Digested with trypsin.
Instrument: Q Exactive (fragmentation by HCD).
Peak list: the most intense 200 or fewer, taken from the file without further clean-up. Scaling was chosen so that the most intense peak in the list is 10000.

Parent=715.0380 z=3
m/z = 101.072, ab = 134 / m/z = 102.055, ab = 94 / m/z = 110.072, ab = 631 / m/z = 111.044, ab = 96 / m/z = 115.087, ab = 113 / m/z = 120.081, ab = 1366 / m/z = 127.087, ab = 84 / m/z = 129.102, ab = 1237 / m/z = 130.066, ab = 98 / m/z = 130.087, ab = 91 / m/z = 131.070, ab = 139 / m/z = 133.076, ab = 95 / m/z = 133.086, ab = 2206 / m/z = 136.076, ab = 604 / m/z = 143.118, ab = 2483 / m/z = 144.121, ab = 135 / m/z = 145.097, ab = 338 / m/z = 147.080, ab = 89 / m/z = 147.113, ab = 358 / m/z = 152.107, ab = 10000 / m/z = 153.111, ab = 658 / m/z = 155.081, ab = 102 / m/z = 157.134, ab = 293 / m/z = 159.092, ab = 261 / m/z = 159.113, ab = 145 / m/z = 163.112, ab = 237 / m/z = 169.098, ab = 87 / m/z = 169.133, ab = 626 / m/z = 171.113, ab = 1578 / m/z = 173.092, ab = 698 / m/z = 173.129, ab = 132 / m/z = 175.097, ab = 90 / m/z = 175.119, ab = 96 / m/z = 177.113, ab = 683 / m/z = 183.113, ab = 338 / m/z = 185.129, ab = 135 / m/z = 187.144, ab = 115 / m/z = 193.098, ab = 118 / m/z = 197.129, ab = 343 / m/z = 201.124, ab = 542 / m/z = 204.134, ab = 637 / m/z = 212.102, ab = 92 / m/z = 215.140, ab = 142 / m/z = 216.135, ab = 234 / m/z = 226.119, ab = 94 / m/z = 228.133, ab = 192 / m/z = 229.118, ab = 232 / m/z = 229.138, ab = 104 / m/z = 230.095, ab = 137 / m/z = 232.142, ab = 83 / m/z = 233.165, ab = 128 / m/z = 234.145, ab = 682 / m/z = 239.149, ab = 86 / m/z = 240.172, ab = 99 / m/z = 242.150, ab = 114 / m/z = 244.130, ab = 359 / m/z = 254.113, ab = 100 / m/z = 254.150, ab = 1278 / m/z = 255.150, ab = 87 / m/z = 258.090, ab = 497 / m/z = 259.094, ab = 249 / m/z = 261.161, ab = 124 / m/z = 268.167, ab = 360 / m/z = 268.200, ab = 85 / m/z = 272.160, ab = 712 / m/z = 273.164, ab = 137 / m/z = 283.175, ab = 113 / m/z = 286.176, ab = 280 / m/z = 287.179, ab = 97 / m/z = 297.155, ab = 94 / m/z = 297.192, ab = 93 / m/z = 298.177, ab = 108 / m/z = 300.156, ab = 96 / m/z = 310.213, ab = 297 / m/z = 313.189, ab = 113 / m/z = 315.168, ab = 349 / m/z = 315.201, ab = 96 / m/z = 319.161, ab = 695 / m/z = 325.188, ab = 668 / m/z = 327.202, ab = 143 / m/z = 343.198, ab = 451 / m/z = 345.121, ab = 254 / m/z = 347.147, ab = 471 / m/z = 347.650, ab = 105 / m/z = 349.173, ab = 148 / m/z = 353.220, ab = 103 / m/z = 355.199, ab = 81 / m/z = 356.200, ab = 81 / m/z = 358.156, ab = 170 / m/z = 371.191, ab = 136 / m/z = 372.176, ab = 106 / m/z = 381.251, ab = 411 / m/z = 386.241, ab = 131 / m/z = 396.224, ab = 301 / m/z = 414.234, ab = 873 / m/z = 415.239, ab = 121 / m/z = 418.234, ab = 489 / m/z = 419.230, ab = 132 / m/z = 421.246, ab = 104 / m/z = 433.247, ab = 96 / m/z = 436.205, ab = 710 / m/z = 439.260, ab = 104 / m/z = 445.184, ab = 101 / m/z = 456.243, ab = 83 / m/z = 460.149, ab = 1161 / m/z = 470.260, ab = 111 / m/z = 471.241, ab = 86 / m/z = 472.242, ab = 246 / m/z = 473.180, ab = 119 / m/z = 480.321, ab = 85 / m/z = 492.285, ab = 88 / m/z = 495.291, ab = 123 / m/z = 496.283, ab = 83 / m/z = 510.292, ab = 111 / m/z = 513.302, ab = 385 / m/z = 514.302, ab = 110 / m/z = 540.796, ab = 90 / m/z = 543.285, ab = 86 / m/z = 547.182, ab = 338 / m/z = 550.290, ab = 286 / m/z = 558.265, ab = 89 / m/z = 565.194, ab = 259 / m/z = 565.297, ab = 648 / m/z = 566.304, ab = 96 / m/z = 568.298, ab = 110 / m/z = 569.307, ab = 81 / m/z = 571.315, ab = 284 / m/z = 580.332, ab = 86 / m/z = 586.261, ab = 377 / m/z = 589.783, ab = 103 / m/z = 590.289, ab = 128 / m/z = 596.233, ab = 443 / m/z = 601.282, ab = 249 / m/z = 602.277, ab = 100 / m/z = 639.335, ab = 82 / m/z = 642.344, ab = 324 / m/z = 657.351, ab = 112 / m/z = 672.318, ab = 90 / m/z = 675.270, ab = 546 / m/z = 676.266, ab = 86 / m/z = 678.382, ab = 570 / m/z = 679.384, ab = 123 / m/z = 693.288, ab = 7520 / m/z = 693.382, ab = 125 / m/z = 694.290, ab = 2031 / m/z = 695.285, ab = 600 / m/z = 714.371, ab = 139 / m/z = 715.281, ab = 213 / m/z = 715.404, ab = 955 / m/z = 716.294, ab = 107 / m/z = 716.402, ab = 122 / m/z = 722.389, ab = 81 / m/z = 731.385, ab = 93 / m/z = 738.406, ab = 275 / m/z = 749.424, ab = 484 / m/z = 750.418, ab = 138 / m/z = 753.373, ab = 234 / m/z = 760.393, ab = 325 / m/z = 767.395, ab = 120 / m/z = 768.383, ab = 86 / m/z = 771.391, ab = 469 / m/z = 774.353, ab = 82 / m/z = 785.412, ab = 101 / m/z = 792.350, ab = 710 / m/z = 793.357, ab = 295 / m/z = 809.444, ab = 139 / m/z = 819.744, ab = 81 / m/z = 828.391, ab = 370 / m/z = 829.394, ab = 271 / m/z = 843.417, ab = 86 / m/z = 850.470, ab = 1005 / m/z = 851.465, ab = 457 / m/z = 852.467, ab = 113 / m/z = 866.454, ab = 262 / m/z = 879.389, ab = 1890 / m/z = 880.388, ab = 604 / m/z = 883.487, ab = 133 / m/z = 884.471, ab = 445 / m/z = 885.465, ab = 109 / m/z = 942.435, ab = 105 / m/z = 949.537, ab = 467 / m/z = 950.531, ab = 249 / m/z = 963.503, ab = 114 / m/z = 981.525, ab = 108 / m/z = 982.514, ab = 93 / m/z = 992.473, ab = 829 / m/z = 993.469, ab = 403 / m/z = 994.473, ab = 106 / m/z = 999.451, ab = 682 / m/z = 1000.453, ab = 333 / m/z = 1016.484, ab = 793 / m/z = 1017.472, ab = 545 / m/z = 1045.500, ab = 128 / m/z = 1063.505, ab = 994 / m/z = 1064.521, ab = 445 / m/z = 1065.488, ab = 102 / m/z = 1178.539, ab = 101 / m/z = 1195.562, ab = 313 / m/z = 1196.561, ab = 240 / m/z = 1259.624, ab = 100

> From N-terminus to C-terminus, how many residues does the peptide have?
Its length is 20 residues.

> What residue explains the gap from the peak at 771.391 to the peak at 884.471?
Observed difference: 113.080. Matching residue: leucine or isoleucine (L/I). Residue mass: 113.084.

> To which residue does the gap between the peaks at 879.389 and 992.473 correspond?
The separation is 113.084, consistent with leucine or isoleucine (L/I) at residue mass 113.084.

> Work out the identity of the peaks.
immonium E = 102.055, y1-H2O = 129.102, y1-NH3 = 130.087, a2 = 143.118, a2 iso1 = 144.121, TA-CO internal = 145.097, y1 = 147.113, TA-H2O internal = 155.081, AL-CO internal = 157.134, VP-CO internal = 169.133, b2 = 171.113, TA internal = 173.092, VT-CO internal = 173.129, VT-H2O internal = 183.113, AL internal = 185.129, VP internal = 197.129, VT internal = 201.124, y2-H2O = 216.135, TAA-H2O internal = 226.119, VE internal = 229.118, PC[Carbamidomethyl]-CO internal = 230.095, y2 = 234.145, K[Crotonyl]A-CO internal = 240.172, AAV internal = 242.150, TAA internal = 244.130, b3-H2O = 254.150, PC[Carbamidomethyl] internal = 258.090, EE internal = 259.094, K[Crotonyl]A internal = 268.167, b3 = 272.160, b3 iso1 = 273.164, AVE internal = 300.156, LK[Crotonyl] internal = 310.213, a4 = 315.201, b4-H2O = 325.188, b4 = 343.198, PC[Carbamidomethyl]S internal = 345.121, y6 2+ = 347.147, y6 2+ iso1 = 347.650, y3 = 349.173, AAVE internal = 371.191, EEL internal = 372.176, LK[Crotonyl]A internal = 381.251, a5 = 386.241, b5-H2O = 396.224, b5 = 414.234, b5 iso1 = 415.239, y4 = 436.205, PC[Carbamidomethyl]SD internal = 460.149, b6-H2O = 495.291, ELK[Crotonyl]A internal = 510.292, b6 = 513.302, b6 iso1 = 514.302, b10 2+ = 540.796, PC[Carbamidomethyl]SDS internal = 547.182, EELK[Crotonyl] internal = 568.298, y5 = 596.233, b7 = 642.344, y6-H2O = 675.270, y6 = 693.288, y6 iso1 = 694.290, b8-H2O = 753.373, b8 = 771.391, y7-H2O = 774.353, y7 = 792.350, y7 iso1 = 793.357, b9-H2O = 866.454, y8 = 879.389, y8 iso1 = 880.388, b9 = 884.471, y9 = 992.473, y9 iso1 = 993.469, y9 iso2 = 994.473, y10-H2O = 1045.500, y10 = 1063.505, y11 = 1259.624

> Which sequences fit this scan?
AVTAAVEELK[Crotonyl]ALSVPC[Carbamidomethyl]SDSK
Confidence: firm

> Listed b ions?
b2, b3, b4, b5, b6, b7, b8, b9 and b10.

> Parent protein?
Chaperonin GroEL (groEL, P0A6F7), residues 123 to 142.